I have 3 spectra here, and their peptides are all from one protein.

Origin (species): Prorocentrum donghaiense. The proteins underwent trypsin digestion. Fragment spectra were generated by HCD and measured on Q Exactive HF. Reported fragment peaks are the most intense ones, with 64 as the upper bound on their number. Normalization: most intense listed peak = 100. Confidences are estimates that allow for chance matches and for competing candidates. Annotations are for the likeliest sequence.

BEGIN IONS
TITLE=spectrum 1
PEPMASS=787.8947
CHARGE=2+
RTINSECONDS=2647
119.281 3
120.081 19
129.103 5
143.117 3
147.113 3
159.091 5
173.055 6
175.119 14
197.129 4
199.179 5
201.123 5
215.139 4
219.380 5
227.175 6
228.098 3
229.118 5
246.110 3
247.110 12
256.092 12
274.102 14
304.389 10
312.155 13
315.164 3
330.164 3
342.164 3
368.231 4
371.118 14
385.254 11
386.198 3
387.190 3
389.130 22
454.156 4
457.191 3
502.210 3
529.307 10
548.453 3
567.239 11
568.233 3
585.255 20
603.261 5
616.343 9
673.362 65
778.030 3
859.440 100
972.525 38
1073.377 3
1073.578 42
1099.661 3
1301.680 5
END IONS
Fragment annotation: {"175.12": "y1", "385.25": "y3", "529.31": "y5", "616.34": "y6", "673.36": "y7", "859.44": "y8", "972.53": "y9", "1073.58": "y10", "1301.68": "y12", "173.06": "b2", "274.10": "b3", "389.13": "b4", "502.21": "b5", "603.26": "b6", "368.23": "y3-17", "256.09": "b3-18", "371.12": "b4-18", "585.26": "b6-18", "246.11": "a3", "197.13": "LT-18 internal", "201.12": "DL-28 internal", "215.14": "LT internal", "229.12": "DL internal", "312.16": "TDL-18 internal", "330.16": "TDL internal", "387.19": "GTDL internal", "159.09": "imm W"}
Assignment: DGTDLTIWGSGSPLR - very strong, 99%

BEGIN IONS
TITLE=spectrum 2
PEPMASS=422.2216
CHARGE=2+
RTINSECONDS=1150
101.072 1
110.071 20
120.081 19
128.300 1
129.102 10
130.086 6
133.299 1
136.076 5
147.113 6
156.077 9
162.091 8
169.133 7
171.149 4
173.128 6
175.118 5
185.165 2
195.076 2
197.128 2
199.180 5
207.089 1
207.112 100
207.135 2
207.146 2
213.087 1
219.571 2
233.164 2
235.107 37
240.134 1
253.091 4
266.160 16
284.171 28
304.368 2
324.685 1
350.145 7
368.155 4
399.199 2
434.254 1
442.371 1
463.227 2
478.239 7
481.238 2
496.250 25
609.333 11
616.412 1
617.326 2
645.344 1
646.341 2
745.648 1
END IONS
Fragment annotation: {"147.11": "y1", "284.17": "y2", "399.20": "y3", "496.25": "y4", "609.33": "y5", "235.11": "b2", "129.10": "y1-18", "130.09": "y1-17", "266.16": "y2-18", "478.24": "y4-18", "207.11": "a2", "213.09": "PD internal", "253.09": "DH internal", "350.15": "PDH internal", "463.23": "LPDH internal", "110.07": "imm H", "120.08": "imm F"}
Assignment: SFLPDHK - very strong, 99%

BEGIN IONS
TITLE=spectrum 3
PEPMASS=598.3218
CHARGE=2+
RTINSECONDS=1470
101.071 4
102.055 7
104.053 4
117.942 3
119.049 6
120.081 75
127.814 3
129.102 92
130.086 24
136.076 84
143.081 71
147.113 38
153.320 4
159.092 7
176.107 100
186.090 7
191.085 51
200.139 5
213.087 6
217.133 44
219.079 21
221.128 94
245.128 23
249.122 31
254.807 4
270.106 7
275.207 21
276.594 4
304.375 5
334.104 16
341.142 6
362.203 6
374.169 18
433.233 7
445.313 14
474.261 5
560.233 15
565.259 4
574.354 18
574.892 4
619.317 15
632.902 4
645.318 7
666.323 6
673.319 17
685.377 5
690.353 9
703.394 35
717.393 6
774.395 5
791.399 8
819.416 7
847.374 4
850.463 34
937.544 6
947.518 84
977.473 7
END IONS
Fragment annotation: {"147.11": "y1", "275.21": "y2", "445.31": "y4", "574.35": "y5", "703.39": "y6", "850.46": "y7", "947.52": "y8", "474.26": "y8^2", "249.12": "b2", "129.10": "y1-18", "130.09": "y1-17", "685.38": "y6-18", "221.13": "a2", "374.17": "PFE internal", "560.23": "PFEEG internal", "673.32": "PFEEGI internal", "102.06": "imm E", "120.08": "imm F"}
Assignment: FTPFEEGIKK - very strong, 99%

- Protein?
  GDP-L-fucose synthase (PCOR1329_LOCUS82281, A0ABN9Y4F7, Prorocentrum cordatum).

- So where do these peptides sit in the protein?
  DGTDLTIWGSGSPLR (196-210), SFLPDHK (286-292), FTPFEEGIKK (293-302).

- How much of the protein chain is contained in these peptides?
  The covered part amounts to 32 of 316 residues (10%).